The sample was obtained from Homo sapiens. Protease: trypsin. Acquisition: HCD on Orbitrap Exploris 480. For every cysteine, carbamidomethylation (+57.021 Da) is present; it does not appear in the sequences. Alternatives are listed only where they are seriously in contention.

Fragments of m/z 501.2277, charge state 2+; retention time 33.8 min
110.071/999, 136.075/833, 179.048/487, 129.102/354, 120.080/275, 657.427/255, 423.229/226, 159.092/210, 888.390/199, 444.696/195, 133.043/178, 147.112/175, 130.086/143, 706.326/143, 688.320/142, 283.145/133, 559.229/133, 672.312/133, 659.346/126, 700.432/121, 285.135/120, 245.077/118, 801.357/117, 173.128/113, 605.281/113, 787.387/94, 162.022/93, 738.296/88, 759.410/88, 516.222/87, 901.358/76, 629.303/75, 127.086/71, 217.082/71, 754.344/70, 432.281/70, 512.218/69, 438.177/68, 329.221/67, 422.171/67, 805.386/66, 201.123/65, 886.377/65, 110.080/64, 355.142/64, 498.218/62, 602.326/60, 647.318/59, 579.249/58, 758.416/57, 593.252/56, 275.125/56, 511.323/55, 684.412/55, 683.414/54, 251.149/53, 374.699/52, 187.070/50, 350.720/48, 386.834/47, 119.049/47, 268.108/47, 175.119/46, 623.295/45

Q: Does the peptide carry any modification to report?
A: No, none to report.

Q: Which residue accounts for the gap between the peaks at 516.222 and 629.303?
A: The two peaks differ by 113.081; this matches leucine or isoleucine (L/I), residue mass 113.084.

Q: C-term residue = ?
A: C, that is, cysteine.

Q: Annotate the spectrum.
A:
  179.048 y1 +C
  516.222 y4 +HTV
  629.303 y5 +I
  187.070 b2 +EG
  623.295 b5 +WIH
  498.218 y4-H2O
  355.142 b3-H2O
  605.281 b5-H2O
  706.326 b6-H2O
  805.386 b7-H2O
  110.071 Imm-H
  133.043 Imm-C(cam)
  159.092 Imm-W

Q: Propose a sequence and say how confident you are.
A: EGWIHTVC
Conf.: secure